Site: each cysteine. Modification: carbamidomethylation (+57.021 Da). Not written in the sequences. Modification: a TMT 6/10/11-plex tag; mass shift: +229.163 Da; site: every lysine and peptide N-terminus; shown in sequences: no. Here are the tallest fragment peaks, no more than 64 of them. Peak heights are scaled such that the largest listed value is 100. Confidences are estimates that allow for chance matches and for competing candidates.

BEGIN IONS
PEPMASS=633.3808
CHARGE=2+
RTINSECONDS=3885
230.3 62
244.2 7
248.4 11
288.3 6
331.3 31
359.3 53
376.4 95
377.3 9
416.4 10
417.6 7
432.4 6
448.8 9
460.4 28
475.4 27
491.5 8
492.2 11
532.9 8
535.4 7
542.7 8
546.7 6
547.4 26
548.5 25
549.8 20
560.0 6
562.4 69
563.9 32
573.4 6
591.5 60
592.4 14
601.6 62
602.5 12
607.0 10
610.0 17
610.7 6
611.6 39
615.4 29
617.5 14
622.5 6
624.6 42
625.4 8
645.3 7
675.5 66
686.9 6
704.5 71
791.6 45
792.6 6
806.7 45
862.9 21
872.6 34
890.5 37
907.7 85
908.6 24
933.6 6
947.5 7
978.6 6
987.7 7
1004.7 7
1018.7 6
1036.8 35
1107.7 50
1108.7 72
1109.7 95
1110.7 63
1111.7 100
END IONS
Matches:
1. ETMLSVK	99%
PTMs: only the fixed ones
Formula: C50[13C]8H102N10[15N]2O16S
Precursor mass error: +0.3 ppm
Explained intensity: 45%
Protein's organism: Mus musculus
Stretches of unproven order: none
Fragment ions: 376.4: y1 | 907.7: y6 | 704.5: b4 | 562.4: y3 | 675.5: y4 | 591.5: b3 | 359.3: b1 | 791.6: b5 | 806.7: y5 | 624.6: precursor-H2O^2+ | 890.5: b6 | 331.3: a1 | 460.4: b2 | 475.4: y2 | 908.6: y6 13C | 592.4: b3 13C | 377.3: y1 13C | 573.4: b3-H2O | 792.6: b5 13C | 432.4: a2

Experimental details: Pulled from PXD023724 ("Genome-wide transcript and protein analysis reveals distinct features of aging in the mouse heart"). Sampled organism(s): Mus musculus. Cross-sectional aging study of hearts from genetically diverse Diversity Outbred mice at 6, 12 and 18 months of age, combining transcriptome and TMT proteome data to find age-related changes and genetic loci modulating them. Ten mice of mixed age and sex were labelled per TMT 10-plex batch, and each batch was fractionated. Recorded for this sample: strain: Diversity Outbred; material: heart; mixed in run: 10 mice of ages 6, 12 and 18 months, both sexes. Digestion protease: trypsin. Data were collected with CID fragmentation on Orbitrap Fusion. Fragment masses are of low resolution, good to about 0.5 m/z.